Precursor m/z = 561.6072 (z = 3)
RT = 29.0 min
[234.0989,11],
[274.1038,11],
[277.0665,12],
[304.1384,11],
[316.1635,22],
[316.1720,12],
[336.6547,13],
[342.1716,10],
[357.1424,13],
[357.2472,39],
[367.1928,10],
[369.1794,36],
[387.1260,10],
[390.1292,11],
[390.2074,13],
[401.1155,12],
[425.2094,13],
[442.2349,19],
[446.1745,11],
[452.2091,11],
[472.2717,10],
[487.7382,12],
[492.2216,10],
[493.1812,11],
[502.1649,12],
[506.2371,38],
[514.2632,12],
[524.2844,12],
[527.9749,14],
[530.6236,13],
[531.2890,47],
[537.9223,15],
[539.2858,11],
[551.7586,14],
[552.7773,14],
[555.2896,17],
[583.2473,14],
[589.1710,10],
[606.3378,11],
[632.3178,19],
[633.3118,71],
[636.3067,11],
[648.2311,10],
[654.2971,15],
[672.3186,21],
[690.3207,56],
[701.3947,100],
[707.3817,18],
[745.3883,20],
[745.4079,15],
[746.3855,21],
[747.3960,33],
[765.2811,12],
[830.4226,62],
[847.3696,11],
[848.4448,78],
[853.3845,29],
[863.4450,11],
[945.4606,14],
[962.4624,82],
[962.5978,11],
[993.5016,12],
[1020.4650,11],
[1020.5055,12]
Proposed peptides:
#1 HPVGDPSYEGLNEIR | high, 90%
Modified residues: none | Intensity explained: 25% | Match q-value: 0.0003 | Protein match: histidine kinase (cckA, A0A0H3C8Q4) | Position in protein: 342-356 | Neutral mass: 1681.800 Da
Fragment assignments:
[234.0989,11] [n/a],
[274.1038,11] [n/a],
[277.0665,12] [n/a],
[304.1384,11] [n/a],
[316.1635,22] [n/a],
[316.1720,12] [n/a],
[336.6547,13] [n/a],
[342.1716,10] [n/a],
[357.1424,13] [int(GDPS)],
[357.2472,39] [n/a],
[367.1928,10] [n/a],
[369.1794,36] [int(PVGD)],
[387.1260,10] [n/a],
[390.1292,11] [n/a],
[390.2074,13] [n/a],
[401.1155,12] [n/a],
[425.2094,13] [n/a],
[442.2349,19] [n/a],
[446.1745,11] [n/a],
[452.2091,11] [n/a],
[472.2717,10] [n/a],
[487.7382,12] [n/a],
[492.2216,10] [n/a],
[493.1812,11] [n/a],
[502.1649,12] [n/a],
[506.2371,38] [b5+],
[514.2632,12] [y4-NH3+],
[524.2844,12] [n/a],
[527.9749,14] [n/a],
[530.6236,13] [n/a],
[531.2890,47] [y4+],
[537.9223,15] [n/a],
[539.2858,11] [n/a],
[551.7586,14] [n/a],
[552.7773,14] [n/a],
[555.2896,17] [n/a],
[583.2473,14] [n/a],
[589.1710,10] [n/a],
[606.3378,11] [n/a],
[632.3178,19] [n/a],
[633.3118,71] [n/a],
[636.3067,11] [n/a],
[648.2311,10] [n/a],
[654.2971,15] [n/a],
[672.3186,21] [n/a],
[690.3207,56] [b7+],
[701.3947,100] [y6+],
[707.3817,18] [n/a],
[745.3883,20] [n/a],
[745.4079,15] [n/a],
[746.3855,21] [n/a],
[747.3960,33] [n/a],
[765.2811,12] [n/a],
[830.4226,62] [n/a],
[847.3696,11] [n/a],
[848.4448,78] [n/a],
[853.3845,29] [b8+],
[863.4450,11] [n/a],
[945.4606,14] [n/a],
[962.4624,82] [n/a],
[962.5978,11] [n/a],
[993.5016,12] [y8+],
[1020.4650,11] [n/a],
[1020.5055,12] [n/a]

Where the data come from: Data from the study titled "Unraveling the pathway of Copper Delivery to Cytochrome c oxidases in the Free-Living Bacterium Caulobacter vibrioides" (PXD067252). The specimen is from Caulobacter vibrioides NA1000. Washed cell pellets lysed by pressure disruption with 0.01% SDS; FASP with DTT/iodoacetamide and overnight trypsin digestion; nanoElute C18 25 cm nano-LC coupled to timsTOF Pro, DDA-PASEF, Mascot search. Recorded for this sample: strain: NA1000; material: whole cells. Digestion: trypsin. Acquired on timsTOF Pro.